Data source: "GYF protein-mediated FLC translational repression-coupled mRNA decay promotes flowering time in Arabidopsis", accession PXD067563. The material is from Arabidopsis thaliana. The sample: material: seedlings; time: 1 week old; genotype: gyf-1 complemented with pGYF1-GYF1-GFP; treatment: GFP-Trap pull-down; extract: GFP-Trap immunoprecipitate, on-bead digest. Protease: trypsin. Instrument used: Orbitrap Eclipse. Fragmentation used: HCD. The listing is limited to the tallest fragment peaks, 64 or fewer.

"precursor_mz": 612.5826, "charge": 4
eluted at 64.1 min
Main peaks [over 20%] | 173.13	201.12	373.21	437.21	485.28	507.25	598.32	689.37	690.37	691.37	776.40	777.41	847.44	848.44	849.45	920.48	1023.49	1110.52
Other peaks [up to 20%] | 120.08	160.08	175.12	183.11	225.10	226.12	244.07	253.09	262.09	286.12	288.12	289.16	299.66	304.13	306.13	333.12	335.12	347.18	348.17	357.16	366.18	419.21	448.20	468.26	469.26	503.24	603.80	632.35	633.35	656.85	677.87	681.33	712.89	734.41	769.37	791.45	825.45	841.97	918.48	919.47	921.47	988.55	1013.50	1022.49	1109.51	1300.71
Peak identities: 120.08 -> imm F; 225.10 -> a2; 253.09 -> b2; 299.66 -> y5++; 348.17 -> b3-H2O; 366.18 -> b3; 373.21 -> y3; 419.21 -> b4-H2O; 437.21 -> b4; 598.32 -> y5; 681.33 -> b6; 712.89 -> b13++; 776.40 -> b7-H2O; 825.45 -> y8
Top hit: N[Deamidated]HLAPFLPSHPVIPTGGIPQPEK (prob. 0.90)
Modifications: deamidation on N1
Calculated mass: 2446.3009 Da
Error: +0.2 ppm
Explained intensity: 22%
Bond coverage: 8 of 22
Neutral mass: 2446.301 Da
Order taken from the database: N1-H2, P5-F6, L7-I13, P14-T15, G16-I18, P19-Q20, P21-K23